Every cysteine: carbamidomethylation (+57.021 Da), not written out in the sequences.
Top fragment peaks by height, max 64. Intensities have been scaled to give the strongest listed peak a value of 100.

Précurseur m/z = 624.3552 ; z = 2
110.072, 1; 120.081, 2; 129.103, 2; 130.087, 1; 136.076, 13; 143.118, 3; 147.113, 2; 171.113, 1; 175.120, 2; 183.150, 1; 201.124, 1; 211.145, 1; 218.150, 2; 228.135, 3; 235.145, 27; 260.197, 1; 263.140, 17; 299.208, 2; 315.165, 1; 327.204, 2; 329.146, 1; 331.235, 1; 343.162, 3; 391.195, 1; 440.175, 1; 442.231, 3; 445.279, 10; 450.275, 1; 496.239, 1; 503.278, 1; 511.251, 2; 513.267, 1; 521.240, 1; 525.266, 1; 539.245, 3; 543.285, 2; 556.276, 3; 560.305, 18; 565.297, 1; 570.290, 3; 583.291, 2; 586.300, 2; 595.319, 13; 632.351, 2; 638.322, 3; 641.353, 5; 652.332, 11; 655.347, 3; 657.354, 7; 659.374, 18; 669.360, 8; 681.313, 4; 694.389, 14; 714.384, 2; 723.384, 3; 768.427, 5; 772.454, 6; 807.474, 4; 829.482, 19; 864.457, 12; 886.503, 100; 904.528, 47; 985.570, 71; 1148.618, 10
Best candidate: VYVGGLVDNLAK
Confidence: 99%
PTMs: none
Calculated monoisotopic mass: 1246.6921 Da
Explained intensity: 63%
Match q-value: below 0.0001
Source protein: Splicing factor protein, putative (BN1205_096630, B6K8V1)
Residues: 326-337
Taxon: Toxoplasma gondii
Precursor neutral mass: 1246.696 Da
Stretches of unproven order: V1-Y2
What each peak is: y9 886.503 | y10 985.570 | a2 235.145 | y8 829.482 | y5 560.305 | y6 659.374 | b2 263.140 | imm Y 136.076 | y4 445.279 | y7 772.454 | LVDN internal 442.231 | DNL internal 343.162 | GL-CO internal 143.118 | NL internal 228.135 | y1-H2O 129.103 | y1 147.113 | VGGL internal 327.204 | y2 218.150 | y2-NH3 201.124 | y3 331.235 | y1-NH3 130.087 | GL internal 171.113 | VDN internal 329.146

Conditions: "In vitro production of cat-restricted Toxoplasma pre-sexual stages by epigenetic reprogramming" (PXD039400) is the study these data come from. The study's record names Homo sapiens and Toxoplasma gondii RH. Experimental condition: strain: RH AP2XII-1 mAID / AP2XI-2 mAID; material: infected human foreskin fibroblast cells; genotype: AP2XII-1 and AP2XI-2 conditional double knockdown (auxin-inducible degron); treatment: indole-3-acetic acid (AP2 depletion); time: 48 h; medium: DMEM with 10% fetal bovine serum. The digesting enzyme was trypsin. Measured on Q Exactive HF.